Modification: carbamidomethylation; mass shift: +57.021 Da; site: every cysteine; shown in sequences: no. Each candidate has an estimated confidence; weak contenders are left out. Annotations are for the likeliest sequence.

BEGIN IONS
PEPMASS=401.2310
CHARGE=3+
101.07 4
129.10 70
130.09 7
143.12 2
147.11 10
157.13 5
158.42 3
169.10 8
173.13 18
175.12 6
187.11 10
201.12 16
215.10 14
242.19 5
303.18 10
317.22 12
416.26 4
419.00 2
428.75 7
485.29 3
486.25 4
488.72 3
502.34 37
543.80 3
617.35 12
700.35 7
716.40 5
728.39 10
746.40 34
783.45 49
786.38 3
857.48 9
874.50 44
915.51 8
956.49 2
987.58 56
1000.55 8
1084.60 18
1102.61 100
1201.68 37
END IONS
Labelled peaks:
129.10 → y1-H2O+
130.09 → y1-NH3+
147.11 → y1+
187.11 → a2+
215.10 → b2+
242.19 → y2-H2O+
317.22 → y3+
428.75 → y8-H2O++
485.29 → y9-H2O++
486.25 → int DLKE
502.34 → y5+
700.35 → b6+
728.39 → y7-H2O+
746.40 → y7+
857.48 → y8-NH3+
874.50 → y8+
987.58 → y9+
1084.60 → y10-H2O+
1102.61 → y10+
1201.68 → precursor+
Call: VDLKEDGKGLK, probability 99%
Modified residues: none
Cleavages seen: 7 of 10
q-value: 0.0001
Measured neutral mass: 1200.671 Da
Residues whose order the peaks leave open: E5-D6, G7-K8, G9-L10

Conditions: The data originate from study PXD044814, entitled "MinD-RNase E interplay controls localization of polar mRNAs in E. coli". The sample analysed here came from Escherichia coli. The sample: strain: chi1488 (minicell-producing); material: minicells (cell poles); extract: anti-GFP pull-down of MS2-GFP-bound RNA, on-bead tryptic digest. The sample was digested using trypsin. The mass spectrometer used for acquisition was Q Exactive Plus. The peak lists were processed by MaxQuant, which moves fragments of known charge to their 1+ m/z.